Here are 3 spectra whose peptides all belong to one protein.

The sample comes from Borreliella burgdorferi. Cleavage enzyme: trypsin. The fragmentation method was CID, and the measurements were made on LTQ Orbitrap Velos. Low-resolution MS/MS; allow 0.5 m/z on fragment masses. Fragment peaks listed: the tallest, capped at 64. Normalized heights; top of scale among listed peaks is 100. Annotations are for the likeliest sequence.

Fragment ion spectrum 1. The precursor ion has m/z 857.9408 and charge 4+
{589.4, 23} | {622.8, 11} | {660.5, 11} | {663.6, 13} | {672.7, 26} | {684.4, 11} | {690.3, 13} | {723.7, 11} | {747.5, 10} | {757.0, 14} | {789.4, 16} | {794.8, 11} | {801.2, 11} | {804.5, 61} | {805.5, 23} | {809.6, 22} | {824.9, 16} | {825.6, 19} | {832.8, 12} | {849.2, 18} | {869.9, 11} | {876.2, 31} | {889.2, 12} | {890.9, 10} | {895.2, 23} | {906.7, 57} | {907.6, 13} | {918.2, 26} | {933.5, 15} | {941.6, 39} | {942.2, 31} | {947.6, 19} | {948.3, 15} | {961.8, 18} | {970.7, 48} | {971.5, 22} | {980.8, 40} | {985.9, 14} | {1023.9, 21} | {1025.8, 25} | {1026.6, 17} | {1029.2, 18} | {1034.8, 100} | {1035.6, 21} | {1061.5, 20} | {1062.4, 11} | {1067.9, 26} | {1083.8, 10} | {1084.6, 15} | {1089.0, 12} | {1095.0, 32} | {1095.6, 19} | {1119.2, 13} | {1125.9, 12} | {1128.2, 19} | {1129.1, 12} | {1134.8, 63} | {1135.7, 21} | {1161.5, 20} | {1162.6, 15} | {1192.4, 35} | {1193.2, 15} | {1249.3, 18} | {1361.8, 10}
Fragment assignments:
y5 589.4
y6 660.5
y7 747.5
y8 804.5
y9 933.5
y16^2+ 824.9
y17^2+ 906.7
y18^2+ 970.7
y21^2+ 1134.8
b8 947.6
b10 1161.5
b12 1361.8
b14^2+ 809.6
b15^2+ 890.9
b20^2+ 1128.2
b21^2+ 1192.4
b23^3+ 876.2
b27^3+ 980.8
b30^3+ 1095.0
y19^2+ or y28^3+ 1034.8
y8 isotope 805.5
b10 isotope 1162.6
Peptide: DLVFTKENTITVQQYDSNGTKLEGSAVEITK [99%]

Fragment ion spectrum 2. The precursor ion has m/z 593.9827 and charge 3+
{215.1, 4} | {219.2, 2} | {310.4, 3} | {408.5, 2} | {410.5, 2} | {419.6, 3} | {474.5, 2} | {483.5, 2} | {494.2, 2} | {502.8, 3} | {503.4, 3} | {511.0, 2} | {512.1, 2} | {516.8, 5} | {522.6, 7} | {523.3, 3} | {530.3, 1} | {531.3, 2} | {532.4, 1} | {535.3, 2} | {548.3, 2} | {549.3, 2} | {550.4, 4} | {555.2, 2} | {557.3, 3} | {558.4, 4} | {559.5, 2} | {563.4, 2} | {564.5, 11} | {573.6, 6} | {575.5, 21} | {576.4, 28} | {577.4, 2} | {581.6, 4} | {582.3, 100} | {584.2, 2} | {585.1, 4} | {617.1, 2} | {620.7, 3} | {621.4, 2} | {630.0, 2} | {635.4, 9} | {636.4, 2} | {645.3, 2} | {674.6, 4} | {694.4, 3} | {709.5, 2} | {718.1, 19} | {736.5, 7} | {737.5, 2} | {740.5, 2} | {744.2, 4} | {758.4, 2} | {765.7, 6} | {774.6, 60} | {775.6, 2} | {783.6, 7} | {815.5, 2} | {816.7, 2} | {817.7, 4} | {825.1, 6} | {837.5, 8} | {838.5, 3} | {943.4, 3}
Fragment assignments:
y5 635.4
y6 736.5
y7 837.5
y14^2+ 783.6
b2 215.1
b7 758.4
b8 815.5
b9 943.4
b12^2+ 630.0
b13^2+ 694.4
y13-18^2+ 718.1
y14-18^2+ 774.6
b11-18^2+ 564.5
y5 isotope 636.4
y6 isotope 737.5
y7 isotope 838.5
Peptide: LTISDDLGQTTLEVFK [99%]

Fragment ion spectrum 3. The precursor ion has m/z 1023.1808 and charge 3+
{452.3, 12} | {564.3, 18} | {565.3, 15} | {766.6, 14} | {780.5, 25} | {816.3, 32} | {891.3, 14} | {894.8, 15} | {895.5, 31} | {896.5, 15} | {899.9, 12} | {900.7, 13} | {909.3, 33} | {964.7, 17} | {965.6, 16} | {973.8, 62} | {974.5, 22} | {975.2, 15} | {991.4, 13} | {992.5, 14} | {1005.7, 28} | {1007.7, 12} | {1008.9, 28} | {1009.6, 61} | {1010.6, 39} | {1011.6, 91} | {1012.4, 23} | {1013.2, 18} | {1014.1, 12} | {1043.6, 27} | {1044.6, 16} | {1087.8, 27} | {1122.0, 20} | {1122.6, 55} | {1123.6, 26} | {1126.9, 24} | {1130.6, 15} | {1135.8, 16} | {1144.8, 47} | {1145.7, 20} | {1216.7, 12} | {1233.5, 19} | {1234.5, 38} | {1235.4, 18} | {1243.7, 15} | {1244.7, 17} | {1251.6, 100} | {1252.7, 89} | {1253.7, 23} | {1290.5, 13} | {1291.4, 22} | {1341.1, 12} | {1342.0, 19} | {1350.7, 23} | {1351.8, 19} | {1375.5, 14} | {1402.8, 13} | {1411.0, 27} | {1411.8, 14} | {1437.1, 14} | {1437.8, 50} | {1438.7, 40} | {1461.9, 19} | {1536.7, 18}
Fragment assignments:
y6 564.3
y8 780.5
y9 895.5
y10 1009.6
y11 1122.6
y12 1251.6
y13 1350.7
y14 1437.8
y15 1536.7
y22^2+ 1126.9
y24^2+ 1234.5
y26^3+ 894.8
b10 1043.6
b11 1130.6
b14 1402.8
b15^2+ 766.6
b16^2+ 816.3
b18^2+ 909.3
b19^2+ 973.8
b22^2+ 1144.8
b27^2+ 1375.5
b28^2+ 1411.0
b19-18^2+ 964.7
b22-18^2+ 1135.8
b24-18^2+ 1243.7
y9 isotope 896.5
y10 isotope 1010.6
b10 isotope 1044.6
y11 isotope 1123.6
y13 isotope 1351.8
y14 isotope 1438.7
Peptide: EGTVTLSKNISKSGEVSVELNDTDSSAATK [99%]

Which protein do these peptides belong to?
Outer surface protein A (ospA, P0CL66).

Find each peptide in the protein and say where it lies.
LTISDDLGQTTLEVFK (88-103), EGTVTLSKNISKSGEVSVELNDTDSSAATK (182-211), DLVFTKENTITVQQYDSNGTKLEGSAVEITK (234-264).

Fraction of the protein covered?
Coverage 28% (77/273 residues).